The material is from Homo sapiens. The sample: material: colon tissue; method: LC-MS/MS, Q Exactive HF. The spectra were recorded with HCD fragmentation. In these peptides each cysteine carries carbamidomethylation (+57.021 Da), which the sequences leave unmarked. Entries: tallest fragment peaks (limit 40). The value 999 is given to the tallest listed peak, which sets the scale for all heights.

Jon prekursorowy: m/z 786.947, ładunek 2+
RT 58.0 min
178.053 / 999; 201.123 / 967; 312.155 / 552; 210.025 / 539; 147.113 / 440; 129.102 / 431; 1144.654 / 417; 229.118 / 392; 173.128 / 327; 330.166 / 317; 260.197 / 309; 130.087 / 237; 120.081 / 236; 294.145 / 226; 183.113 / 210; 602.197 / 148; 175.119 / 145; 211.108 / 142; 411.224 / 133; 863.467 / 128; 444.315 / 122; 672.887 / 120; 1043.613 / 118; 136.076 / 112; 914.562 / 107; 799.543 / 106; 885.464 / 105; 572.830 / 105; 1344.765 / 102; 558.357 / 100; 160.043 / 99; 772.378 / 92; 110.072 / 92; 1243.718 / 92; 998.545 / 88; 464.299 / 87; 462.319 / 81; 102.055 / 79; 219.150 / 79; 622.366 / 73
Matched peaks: 147.113 is y1 +K, 260.197 is y2 +I, 444.315 is y4 +AL, 558.357 is y5 +N, 799.543 is y7 +KI, 914.562 is y8 +D, 1043.613 is y9 +E, 1144.654 is y10 +T, 572.830 is y10(2+), 1243.718 is y11 +V, 622.366 is y11(2+), 1344.765 is y12 +T, 672.887 is y12(2+), 229.118 is b2 +EV, 330.166 is b3 +T, 129.102 is y1-H2O, 130.087 is y1-NH3, 211.108 is b2-H2O, 312.155 is b3-H2O, 411.224 is b4-H2O, 102.055 is a1, 201.123 is a2
Putative peptide: EVTVTEDKINALIK, probability 0.99
Modified residues: none; Chemical formula: C69H121N17O24; Calculated mass: 1571.8770 Da; Matched intensity: 59%; Protein match: Large ribosomal subunit protein P1 (RPLP1, P05386)